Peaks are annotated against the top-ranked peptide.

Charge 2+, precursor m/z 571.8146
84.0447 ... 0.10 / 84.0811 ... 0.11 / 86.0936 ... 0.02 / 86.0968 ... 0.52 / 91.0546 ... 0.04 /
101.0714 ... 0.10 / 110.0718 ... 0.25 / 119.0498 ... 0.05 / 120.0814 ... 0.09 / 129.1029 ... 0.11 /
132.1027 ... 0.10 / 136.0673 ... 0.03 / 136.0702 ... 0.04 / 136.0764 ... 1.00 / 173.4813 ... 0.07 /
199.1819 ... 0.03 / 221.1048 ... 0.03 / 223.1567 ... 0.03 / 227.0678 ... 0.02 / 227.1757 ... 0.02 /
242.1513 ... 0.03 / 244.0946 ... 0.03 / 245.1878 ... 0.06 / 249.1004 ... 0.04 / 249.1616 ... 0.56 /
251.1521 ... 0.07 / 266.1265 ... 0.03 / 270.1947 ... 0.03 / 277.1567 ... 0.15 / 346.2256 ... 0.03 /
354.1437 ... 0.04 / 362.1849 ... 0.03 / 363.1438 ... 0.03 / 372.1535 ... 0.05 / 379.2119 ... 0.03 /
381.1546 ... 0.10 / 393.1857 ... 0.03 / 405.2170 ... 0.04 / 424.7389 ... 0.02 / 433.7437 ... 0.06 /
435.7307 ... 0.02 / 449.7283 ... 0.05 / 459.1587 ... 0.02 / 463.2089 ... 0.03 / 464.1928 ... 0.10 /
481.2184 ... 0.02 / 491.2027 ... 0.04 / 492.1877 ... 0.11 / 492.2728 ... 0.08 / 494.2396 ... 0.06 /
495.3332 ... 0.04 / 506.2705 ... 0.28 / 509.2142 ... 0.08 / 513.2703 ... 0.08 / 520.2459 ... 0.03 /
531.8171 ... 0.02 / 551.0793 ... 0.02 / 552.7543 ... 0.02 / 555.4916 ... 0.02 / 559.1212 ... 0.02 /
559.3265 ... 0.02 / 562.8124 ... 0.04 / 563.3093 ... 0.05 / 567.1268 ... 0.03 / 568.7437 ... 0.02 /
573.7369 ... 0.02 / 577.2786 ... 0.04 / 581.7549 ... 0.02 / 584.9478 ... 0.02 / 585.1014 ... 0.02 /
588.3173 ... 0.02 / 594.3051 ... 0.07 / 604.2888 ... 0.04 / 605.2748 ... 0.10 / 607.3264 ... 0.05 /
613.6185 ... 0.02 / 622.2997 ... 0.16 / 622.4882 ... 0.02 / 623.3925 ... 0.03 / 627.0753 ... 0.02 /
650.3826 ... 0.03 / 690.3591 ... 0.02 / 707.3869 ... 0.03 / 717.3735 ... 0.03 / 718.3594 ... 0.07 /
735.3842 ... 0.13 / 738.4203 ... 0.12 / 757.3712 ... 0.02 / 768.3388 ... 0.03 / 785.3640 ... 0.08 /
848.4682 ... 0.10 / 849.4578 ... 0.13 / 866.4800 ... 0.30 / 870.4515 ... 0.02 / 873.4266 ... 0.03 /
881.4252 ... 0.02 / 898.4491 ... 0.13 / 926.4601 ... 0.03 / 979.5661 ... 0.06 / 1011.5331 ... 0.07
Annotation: 132.1027: y1, 245.1878: y2, 495.3332: y4, 623.3925: y5, 738.4203: y6, 866.4800: y7, 433.7437: y7++, 979.5661: y8, 277.1567: b2, 405.2170: b3, 520.2459: b4, 785.3640: b6, 393.1857: b6++, 898.4491: b7, 449.7283: b7++, 1011.5331: b8, 506.2705: b8++, 227.1757: y2-H2O, 848.4682: y7-H2O, 849.4578: y7-NH3, 424.7389: y7-H2O++, 768.3388: b6-NH3, 881.4252: b7-NH3, 249.1616: a2, 757.3712: a6, 870.4515: a7, 562.8124: precursor-H2O++, 563.3093: precursor-NH3++, 223.1567: internal HL-CO, 242.1513: internal LQ, 244.0946: internal QD, 251.1521: internal HL, 266.1265: internal QH, 372.1535: internal QDQ, 379.2119: internal QHL, 381.1546: internal DQH, 494.2396: internal DQHL, 509.2142: internal QDQH, 84.0447: Q-NH3 immonium, 86.0968: L/I immonium, 101.0714: Q immonium, 110.0718: H immonium, 136.0764: Y immonium
Possible identities:
- YLQDQHLLL [99%]
Mods: none
Calculated monoisotopic mass: 1141.6132 Da
Mass error: +1.3 ppm
Intensity explained: 67%
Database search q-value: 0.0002
Species: Homo sapiens

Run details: Sampled organism(s): Homo sapiens. Recorded for this sample: run type: fraction series; strain: SK-N-MC expressing HLA-A*02:01; material: cells; health: Ewing sarcoma; treatment: interferon gamma; dose: 100 IU/mL; time: 24 h; extract: HLA class I peptides (bb7.2 immunoprecipitation); fraction: 5. The peptides went into the measurement without being digested by a protease. MS/MS on Orbitrap Fusion, fragmentation by HCD.